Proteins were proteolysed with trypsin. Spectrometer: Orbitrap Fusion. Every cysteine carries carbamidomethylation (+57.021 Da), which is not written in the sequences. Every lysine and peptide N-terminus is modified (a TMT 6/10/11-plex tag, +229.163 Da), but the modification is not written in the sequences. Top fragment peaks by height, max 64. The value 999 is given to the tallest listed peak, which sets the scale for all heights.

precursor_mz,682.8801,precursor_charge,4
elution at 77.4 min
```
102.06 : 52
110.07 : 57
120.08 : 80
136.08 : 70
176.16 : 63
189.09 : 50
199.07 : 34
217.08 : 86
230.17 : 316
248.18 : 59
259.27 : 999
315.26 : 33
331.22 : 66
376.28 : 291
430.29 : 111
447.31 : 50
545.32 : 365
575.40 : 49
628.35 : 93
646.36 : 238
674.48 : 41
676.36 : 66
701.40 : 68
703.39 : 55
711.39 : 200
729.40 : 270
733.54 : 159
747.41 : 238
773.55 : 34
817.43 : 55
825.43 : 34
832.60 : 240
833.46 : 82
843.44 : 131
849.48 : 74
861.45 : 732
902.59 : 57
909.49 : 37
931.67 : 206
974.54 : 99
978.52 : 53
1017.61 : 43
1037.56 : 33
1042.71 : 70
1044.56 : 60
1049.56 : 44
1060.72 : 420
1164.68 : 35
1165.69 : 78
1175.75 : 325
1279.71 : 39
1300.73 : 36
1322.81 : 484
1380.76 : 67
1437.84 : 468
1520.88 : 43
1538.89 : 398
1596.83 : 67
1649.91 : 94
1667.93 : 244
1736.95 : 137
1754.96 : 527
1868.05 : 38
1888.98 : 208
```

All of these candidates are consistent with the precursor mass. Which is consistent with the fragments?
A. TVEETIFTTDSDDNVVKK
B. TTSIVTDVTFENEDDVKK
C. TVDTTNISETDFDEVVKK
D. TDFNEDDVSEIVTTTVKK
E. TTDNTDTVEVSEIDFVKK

Answer: C, TVDTTNISETDFDEVVKK. b and y ions that find a matching peak: 7 for A, 4 for B, 19 for C, 4 for D and 4 for E.

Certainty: 99%
Ions assigned: 376.28 is y1, 733.54 is y2, 832.60 is y3, 931.67 is y4, 1060.72 is y5, 1175.75 is y6, 1322.81 is y7, 1437.84 is y8, 1538.89 is y9, 1667.93 is y10, 1754.96 is y11, 1868.05 is y12, 331.22 is b1, 430.29 is b2, 545.32 is b3, 646.36 is b4, 747.41 is b5, 861.45 is b6, 974.54 is b7, 1042.71 is y5-H2O, 1520.88 is y9-H2O, 1649.91 is y10-H2O, 1736.95 is y11-H2O, 628.35 is b4-H2O, 729.40 is b5-H2O, 843.44 is b6-H2O, 833.46 is a6, 189.09 is internal-DT-CO, 199.07 is internal-DT-H2O, 217.08 is internal-DT, 102.06 is Imm-E, 120.08 is Imm-F, 230.17 is intact tag